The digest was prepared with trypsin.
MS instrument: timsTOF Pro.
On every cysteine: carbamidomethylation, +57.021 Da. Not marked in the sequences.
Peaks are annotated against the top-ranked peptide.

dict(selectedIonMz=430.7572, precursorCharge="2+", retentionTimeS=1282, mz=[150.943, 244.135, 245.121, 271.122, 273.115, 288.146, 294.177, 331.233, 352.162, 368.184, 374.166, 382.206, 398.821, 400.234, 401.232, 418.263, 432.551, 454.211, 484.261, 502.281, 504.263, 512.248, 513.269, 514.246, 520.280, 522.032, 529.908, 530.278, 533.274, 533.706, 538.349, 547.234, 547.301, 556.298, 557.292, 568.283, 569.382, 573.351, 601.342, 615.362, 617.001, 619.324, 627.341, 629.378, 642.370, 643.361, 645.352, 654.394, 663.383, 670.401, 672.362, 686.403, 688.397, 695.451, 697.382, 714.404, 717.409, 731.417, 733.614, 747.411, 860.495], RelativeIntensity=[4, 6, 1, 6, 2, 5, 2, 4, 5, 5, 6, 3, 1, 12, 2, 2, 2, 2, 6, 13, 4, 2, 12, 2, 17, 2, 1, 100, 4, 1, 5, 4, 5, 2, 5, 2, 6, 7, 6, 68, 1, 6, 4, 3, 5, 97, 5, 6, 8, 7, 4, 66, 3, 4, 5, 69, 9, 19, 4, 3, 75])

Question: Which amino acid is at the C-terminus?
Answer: K = lysine.

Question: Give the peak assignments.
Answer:
mz,ion
271.122,b2-NH3
288.146,b2
331.233,y3
401.232,b3
502.281,a4
530.278,b4
573.351,y5
615.362,a5
643.361,b5
686.403,a6
697.382,b6-NH3
714.404,b6
860.495,parent

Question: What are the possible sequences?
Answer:
1. MRIELAK | good

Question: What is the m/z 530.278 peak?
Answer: The peak at m/z 530.278 is the ion b4, which here means the first 4 residues (MRIE), charge 1+.

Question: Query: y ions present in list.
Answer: y3 and y5.